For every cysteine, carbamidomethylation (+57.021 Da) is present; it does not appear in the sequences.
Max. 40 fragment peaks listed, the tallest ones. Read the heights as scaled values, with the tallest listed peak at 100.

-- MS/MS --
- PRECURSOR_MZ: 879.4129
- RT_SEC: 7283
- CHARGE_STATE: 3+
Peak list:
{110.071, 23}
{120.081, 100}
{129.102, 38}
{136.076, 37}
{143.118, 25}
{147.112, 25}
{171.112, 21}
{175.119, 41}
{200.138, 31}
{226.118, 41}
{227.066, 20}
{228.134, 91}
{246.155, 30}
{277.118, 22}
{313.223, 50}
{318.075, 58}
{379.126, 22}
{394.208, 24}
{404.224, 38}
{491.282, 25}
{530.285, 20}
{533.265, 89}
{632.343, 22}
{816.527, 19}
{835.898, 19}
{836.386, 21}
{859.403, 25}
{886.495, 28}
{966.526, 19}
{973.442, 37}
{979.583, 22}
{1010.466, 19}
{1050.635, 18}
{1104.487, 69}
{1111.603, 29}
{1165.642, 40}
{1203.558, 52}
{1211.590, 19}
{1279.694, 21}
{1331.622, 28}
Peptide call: IGGIFEYADGPNAQVMNAEEHAFR
Est. probability: 90%
Mods: none
Monoisotopic mass: 2635.2125 Da
Precursor mass error: +1.6 ppm
Intensity explained: 48%
Bonds covered: 11 of 23
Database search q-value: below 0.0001
Protein match: Glutamate receptor ionotropic, kainate 3 (Grik3, B1AS29)
Position in protein: 38-61
Species: Mus musculus
Residues whose order the peaks leave open: I1-G2, I4-E6, Y7-D9, G10-A13, A18-E20, H21-F23
Fragment annotation: 110.07 [imm H]; 120.08 [imm F]; 136.08 [imm Y]; 143.12 [a2]; 171.11 [b2]; 175.12 [y1]; 200.14 [a3]; 228.13 [b3]; 277.12 [internal-FE]; 530.29 [y4]; 835.90 [y15^2]; 859.40 [y7]; 973.44 [y8]; 1010.47 [y18^2]; 1104.49 [y9]; 1203.56 [y10]; 1331.62 [y11]

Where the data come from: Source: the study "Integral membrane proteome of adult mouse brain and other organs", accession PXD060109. Species sampled: Mus musculus. The digestion used trypsin.